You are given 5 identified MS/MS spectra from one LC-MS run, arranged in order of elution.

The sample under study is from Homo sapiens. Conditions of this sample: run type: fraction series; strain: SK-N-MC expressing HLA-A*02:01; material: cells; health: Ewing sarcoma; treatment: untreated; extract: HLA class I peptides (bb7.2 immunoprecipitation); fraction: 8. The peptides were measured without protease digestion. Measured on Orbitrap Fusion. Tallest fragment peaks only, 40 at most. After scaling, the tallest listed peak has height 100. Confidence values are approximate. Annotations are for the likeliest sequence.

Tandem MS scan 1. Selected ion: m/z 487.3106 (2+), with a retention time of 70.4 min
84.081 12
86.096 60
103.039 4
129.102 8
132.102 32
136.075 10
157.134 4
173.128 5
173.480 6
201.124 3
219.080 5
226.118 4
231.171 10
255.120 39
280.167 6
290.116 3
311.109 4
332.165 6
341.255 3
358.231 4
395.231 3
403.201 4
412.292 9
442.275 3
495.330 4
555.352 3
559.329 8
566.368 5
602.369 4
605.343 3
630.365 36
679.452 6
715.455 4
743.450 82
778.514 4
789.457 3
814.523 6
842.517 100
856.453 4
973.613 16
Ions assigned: 132.102 (y1+ +L), 231.171 (y2+ +V), 341.255 (b3+ +KVL), 412.292 (b4+ +A), 559.329 (b5+ +M[+15.9949]), 280.167 (b5++), 630.365 (b6+ +A), 743.450 (b7+ +L), 842.517 (b8+ +V), 495.330 (b5-CH4SO+), 566.368 (b6-CH4SO+), 679.452 (b7-CH4SO+), 778.514 (b8-CH4SO+), 602.369 (a6+), 715.455 (a7+), 814.523 (a8+), 973.613 (prec+), 219.080 (int(AM[+15.9949])), 290.116 (int(AM[+15.9949]A)), 332.165 (int(LAM[+15.9949])), 403.201 (int(LAM[+15.9949]A)), 84.081 (immonium K-NH3), 86.096 (immonium L/I)
Ranked matches:
1. KVLAM[+15.9949]ALVL [firm]
Precursor error: +2.5 ppm; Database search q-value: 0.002; Precursor neutral mass: 972.607 Da

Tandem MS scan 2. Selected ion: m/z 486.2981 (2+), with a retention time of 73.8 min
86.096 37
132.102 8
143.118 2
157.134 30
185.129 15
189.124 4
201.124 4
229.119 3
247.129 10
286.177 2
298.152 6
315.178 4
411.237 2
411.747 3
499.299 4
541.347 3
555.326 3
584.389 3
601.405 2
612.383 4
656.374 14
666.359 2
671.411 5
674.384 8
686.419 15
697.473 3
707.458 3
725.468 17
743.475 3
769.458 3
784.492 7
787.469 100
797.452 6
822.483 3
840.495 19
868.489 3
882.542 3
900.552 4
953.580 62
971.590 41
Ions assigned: 132.102 (y1+ +L), 247.129 (y2+ +D), 686.419 (y6+), 787.469 (y7+ +T), 900.552 (y8+ +L), 185.129 (b2+ +AL), 286.177 (b3+ +T), 499.299 (b5+ +GR), 612.383 (b6+ +I), 725.468 (b7+ +L), 840.495 (b8+ +D), 229.119 (y2-H2O+), 769.458 (y7-H2O+), 882.542 (y8-H2O+), 707.458 (b7-H2O+), 822.483 (b8-H2O+), 411.747 (b8-H2O++), 157.134 (a2+), 584.389 (a6+), 697.473 (a7+), 971.590 (prec+), 315.178 (int(TGR)), 86.096 (immonium L/I)
Ranked matches:
1. ALTGRILDL [firm]
Precursor error: +0.5 ppm; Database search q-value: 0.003; Precursor neutral mass: 970.582 Da

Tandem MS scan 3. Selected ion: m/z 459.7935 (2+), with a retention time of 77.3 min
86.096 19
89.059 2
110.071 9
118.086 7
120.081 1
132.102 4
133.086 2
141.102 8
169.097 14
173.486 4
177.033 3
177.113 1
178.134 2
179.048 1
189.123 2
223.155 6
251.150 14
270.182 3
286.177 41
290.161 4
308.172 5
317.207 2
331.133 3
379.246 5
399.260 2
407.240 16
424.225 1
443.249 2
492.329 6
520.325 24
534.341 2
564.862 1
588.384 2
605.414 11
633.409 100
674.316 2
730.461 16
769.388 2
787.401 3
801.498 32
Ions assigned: 118.086 (y1+ +V), 189.123 (y2+ +A), 286.177 (y3+ +P), 399.260 (y4+ +L), 251.150 (b2+ +HL), 308.172 (b3+ +G), 407.240 (b4+ +V), 520.325 (b5+ +I), 633.409 (b6+ +L), 317.207 (b6++), 730.461 (b7+ +P), 801.498 (b8+ +A), 290.161 (b3-H2O+), 223.155 (a2+), 379.246 (a4+), 492.329 (a5+), 605.414 (a6+), 141.102 (int(PA-CO)), 169.097 (int(PA)), 270.182 (int(LGV)), 86.096 (immonium L/I), 110.071 (immonium H)
Ranked matches:
1. HLGVILPAV [firm]
Precursor error: +2.8 ppm; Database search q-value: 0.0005; Precursor neutral mass: 917.572 Da

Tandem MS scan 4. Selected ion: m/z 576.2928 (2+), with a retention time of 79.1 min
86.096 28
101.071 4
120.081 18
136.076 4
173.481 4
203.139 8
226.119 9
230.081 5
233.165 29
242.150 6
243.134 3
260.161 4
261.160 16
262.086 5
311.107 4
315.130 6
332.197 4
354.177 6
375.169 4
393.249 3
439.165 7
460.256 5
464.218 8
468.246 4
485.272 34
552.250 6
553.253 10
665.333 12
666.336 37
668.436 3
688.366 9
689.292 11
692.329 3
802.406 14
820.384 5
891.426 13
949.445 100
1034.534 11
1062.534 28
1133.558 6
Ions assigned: 203.139 (y2+ +LA), 464.218 (y4+ +NM[+15.9949]), 692.329 (y6+ +DI), 820.384 (y8+ +GA), 891.426 (y9+ +A), 261.160 (b2+ +FI), 332.197 (b3+ +A), 460.256 (b5+ +GA), 688.366 (b7+ +DI), 802.406 (b8+ +N), 949.445 (b9+ +M[+15.9949]), 1062.534 (b10+ +L), 233.165 (a2+), 1034.534 (a10+), 242.150 (int(IAG)), 262.086 (int(NM[+15.9949])), 315.130 (int(AGAD)), 375.169 (int(INM[+15.9949])), 86.096 (immonium L/I), 120.081 (immonium F)
Ranked matches:
1. FIAGADINM[+15.9949]LA [firm]
Precursor error: +1.6 ppm; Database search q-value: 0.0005; Precursor neutral mass: 1150.571 Da
Likely interfering peptide: YM[+15.9949]QLIPQQL (2+), giving 260.161 (y2+), 311.107 (b2+), 439.165 (b3+), 485.272 (y4+), 552.250 (b4+), 665.333 (b5+)

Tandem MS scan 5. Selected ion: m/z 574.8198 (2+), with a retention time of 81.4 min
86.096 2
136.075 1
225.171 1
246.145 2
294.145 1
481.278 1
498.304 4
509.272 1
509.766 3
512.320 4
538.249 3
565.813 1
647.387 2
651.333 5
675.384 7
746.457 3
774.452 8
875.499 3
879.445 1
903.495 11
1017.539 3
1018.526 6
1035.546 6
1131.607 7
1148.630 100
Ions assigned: 651.333 (y5+), 879.445 (y7+ +LD), 1035.546 (y8+ +R), 498.304 (b4+), 1017.539 (b8+), 509.272 (b8++), 1018.526 (y8-NH3+), 509.766 (y8-NH3++), 481.278 (b4-NH3+), 565.813 (prec-H2O++), 1148.630 (prec+), 86.096 (immonium L/I)
Ranked matches:
1. LRLDFEKDI [good]
Precursor error: +1.2 ppm; Precursor neutral mass: 1147.625 Da